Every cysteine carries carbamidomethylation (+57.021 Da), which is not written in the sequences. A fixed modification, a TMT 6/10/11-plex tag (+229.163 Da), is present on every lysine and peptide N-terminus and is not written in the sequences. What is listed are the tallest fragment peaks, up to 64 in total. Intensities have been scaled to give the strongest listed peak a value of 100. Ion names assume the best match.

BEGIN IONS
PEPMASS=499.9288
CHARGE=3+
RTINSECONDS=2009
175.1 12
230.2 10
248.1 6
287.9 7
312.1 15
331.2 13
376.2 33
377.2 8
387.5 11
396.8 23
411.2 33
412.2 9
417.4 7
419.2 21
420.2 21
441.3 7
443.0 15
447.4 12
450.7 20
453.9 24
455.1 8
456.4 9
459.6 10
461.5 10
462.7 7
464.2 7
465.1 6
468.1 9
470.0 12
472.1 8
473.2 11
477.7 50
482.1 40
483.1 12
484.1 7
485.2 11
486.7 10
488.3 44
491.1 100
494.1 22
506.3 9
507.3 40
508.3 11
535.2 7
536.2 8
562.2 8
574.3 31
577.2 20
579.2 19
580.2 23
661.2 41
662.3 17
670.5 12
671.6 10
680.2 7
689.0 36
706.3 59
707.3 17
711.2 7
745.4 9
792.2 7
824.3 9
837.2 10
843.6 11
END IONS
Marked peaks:
175.1  y1
287.9  y4^2+
312.1  y2
331.2  y5^2+
396.8  y6^2+
411.2  y3
412.2  y3 isotope
419.2  b5^2+
453.9  b6-18^2+
461.5  y7^2+
494.1  precursor-18^3+
506.3  b2
535.2  b7-18^2+
574.3  y4
577.2  b3
661.2  y5
706.3  b4
707.3  b4 isotope
792.2  y6
837.2  b5
Match: YLAEMSYVHR - very strong
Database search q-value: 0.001
From protein: Ephrin type-B receptor 4 (EPHB4, P54760)
Observed mass: 1496.765 Da
Order taken from the database: Y1-L2

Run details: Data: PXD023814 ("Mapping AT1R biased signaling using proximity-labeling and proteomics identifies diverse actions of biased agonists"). Sample species: Homo sapiens. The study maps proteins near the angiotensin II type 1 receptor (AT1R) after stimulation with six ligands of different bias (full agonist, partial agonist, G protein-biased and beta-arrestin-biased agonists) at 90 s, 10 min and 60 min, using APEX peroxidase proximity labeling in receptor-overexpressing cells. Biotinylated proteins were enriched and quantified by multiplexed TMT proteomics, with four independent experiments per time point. Sample details: material: cells (streptavidin-enriched proximity-labeled proteins); genotype: doxycycline-inducible AT1R-APEX overexpression; extract: biotin-streptavidin enrichment; method: TMT multiplexed labeling, Orbitrap. The protein sample was treated with trypsin for digestion. These are CID spectra. Fragment m/z values are accurate only to about 0.5.